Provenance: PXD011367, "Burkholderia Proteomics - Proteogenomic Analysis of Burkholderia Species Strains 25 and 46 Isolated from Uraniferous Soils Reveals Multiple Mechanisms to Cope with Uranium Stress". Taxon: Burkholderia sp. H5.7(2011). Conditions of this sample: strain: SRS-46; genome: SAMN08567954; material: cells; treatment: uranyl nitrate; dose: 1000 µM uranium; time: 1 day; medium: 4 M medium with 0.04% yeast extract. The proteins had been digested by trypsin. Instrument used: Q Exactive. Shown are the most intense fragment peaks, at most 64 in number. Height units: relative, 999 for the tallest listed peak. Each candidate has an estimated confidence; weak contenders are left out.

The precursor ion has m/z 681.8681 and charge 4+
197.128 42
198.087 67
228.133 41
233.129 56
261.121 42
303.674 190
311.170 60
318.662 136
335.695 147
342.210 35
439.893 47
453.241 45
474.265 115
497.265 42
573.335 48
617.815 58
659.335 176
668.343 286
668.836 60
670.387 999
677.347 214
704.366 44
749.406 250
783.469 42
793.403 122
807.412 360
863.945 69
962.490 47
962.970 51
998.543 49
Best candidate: VRGEH(cam)LPFSATTPYINTIPVGAQAK
Estimated probability: 20%
Other contenders: VRGE(cam)HLPFSATTPYINTIPVGAQAK [10%]; (cam)-VRGEHLPFSATTPYINTIPVGAQAK [5%]
Precursor neutral mass: 2723.443 Da
Marked peaks for the leading candidate:
197.128: PV internal
228.133: IN internal
233.129: PY-CO internal
261.121: PY internal
318.662: b5++
335.695: y7++
453.241: PVGAQ internal
474.265: y5
497.265: b8++
573.335: y6
617.815: b11-H2O++
668.343: b12-H2O++
668.836: b12-NH3++
670.387: y7
677.347: b12++
749.406: b6
783.469: y8
807.412: b14++
863.945: b15++
962.490: b17-H2O++
962.970: b17-NH3++